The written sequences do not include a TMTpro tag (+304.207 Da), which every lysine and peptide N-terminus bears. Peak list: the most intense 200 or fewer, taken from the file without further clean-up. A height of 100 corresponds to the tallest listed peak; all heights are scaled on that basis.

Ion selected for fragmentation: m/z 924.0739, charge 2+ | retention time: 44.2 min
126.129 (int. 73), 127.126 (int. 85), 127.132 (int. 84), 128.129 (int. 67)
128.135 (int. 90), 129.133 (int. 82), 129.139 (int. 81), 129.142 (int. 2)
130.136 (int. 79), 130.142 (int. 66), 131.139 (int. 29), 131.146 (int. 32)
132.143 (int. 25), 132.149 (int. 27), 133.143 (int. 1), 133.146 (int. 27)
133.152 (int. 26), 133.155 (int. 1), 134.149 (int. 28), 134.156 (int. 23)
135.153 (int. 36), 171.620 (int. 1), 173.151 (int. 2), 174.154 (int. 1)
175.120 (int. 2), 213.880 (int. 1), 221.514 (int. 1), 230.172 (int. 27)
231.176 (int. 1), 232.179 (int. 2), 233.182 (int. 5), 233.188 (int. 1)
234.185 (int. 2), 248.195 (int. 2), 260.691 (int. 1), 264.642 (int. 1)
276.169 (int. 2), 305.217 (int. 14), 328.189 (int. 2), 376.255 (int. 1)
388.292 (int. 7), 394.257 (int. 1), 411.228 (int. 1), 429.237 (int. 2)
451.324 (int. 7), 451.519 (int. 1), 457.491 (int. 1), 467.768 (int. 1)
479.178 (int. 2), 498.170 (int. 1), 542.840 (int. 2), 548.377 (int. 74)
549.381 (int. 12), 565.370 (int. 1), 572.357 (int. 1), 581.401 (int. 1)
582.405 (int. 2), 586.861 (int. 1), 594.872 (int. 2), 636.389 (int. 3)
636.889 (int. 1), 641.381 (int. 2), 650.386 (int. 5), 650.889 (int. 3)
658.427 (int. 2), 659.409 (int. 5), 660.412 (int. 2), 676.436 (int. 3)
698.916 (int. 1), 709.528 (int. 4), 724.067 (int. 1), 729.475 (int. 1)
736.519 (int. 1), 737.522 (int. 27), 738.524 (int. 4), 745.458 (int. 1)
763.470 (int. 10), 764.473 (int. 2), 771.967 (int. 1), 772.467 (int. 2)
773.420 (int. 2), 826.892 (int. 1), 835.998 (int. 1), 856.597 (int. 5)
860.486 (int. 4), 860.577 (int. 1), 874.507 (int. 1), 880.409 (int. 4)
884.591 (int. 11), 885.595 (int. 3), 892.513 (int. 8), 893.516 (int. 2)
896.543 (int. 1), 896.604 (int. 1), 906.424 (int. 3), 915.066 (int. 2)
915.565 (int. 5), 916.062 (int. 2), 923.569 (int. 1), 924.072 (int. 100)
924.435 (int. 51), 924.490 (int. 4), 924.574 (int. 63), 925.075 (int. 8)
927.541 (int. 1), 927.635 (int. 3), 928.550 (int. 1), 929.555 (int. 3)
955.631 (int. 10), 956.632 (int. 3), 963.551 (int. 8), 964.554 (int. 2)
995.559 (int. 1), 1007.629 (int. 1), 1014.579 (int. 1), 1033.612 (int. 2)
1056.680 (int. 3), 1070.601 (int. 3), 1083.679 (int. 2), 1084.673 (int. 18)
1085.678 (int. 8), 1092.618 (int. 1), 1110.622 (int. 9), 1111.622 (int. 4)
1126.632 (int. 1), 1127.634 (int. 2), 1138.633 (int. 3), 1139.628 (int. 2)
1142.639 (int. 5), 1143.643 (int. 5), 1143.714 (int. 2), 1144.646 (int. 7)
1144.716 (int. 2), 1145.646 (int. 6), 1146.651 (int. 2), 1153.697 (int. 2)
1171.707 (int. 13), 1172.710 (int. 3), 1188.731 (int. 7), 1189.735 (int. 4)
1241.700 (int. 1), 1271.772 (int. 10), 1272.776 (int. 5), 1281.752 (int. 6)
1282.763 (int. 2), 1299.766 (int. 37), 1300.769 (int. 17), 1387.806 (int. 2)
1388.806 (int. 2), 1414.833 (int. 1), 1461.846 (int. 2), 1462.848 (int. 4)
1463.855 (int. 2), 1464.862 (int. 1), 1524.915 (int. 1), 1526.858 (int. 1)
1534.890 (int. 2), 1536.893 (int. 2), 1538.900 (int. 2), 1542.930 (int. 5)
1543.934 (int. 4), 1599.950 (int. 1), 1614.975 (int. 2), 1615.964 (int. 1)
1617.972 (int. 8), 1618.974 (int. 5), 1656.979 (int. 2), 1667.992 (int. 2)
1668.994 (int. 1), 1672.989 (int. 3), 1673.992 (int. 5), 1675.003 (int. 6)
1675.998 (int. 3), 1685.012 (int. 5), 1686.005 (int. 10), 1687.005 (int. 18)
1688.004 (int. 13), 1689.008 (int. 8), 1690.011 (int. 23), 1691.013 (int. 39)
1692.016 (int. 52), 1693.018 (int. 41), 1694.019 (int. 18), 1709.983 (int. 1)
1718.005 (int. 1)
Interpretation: KFAESQPK
P(correct): 99%
Modified residues: only the fixed ones
Formula: C66[13C]21H142N14[15N]6O22
Matched intensity: 74%
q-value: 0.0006
Organism: Mus musculus
Precursor neutral mass: 1846.133 Da
Ion assignments:
  924.072 precursor 2+
  128.135 reporter
  127.126 reporter
  127.132 reporter
  129.133 reporter
  129.139 reporter
  130.136 reporter
  548.377 y2
  126.129 reporter
  128.129 reporter
  130.142 reporter
  924.574 precursor 2+ isotope
  1299.766 b6
  135.153 reporter
  131.146 reporter
  131.139 reporter
  134.149 reporter
  737.522 b1
  133.146 reporter
  132.149 reporter
  133.152 reporter
  132.143 reporter
  134.156 reporter
  1084.673 b4
  1300.769 b6 isotope
  305.217 whole tag
  1171.707 b5
  549.381 y2 isotope
  884.591 b2
  955.631 b3
  763.470 y4
  1271.772 a6
  1110.622 y7
  925.075 precursor 2+ 2nd isotope
  892.513 y5
  963.551 y6
  1085.678 b4 isotope
  451.324 y1
  1281.752 b6-H2O
  650.386 b6 2+
  915.565 precursor-NH3 2+
  1272.776 a6 isotope
  856.597 a2
  659.409 y3-NH3
  1111.622 y7 isotope
  738.524 b1 isotope
  709.528 a1
  927.635 a3
  1172.710 b5 isotope
  1056.680 a4
  885.595 b2 isotope
  956.632 b3 isotope
  676.436 y3
  650.889 b6 2+ isotope
  964.554 y6 isotope
  1153.697 b5-H2O
  915.066 precursor-H2O 2+
  129.142 reporter
  658.427 y3-H2O
  893.516 y5 isotope
  1144.716 a5 isotope
  641.381 b6-H2O 2+
  542.840 b4 2+
  1143.714 a5
  916.062 precursor-NH3 2+ isotope
  1282.763 b6-H2O isotope
  660.412 y3-NH3 isotope
  764.473 y4 isotope
  133.143 reporter
  745.458 y4-H2O
  698.916 b7 2+
  1092.618 y7-H2O
  874.507 y5-H2O
  133.155 reporter

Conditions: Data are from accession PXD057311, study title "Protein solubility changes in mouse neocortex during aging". Sampled organism(s): Mus musculus. Sample details: run type: fraction series; material: neocortex; fraction: basic pH fraction 20. Proteins were cut into peptides with trypsin. Note that the data were acquired on Orbitrap Exploris 480 with HCD fragmentation.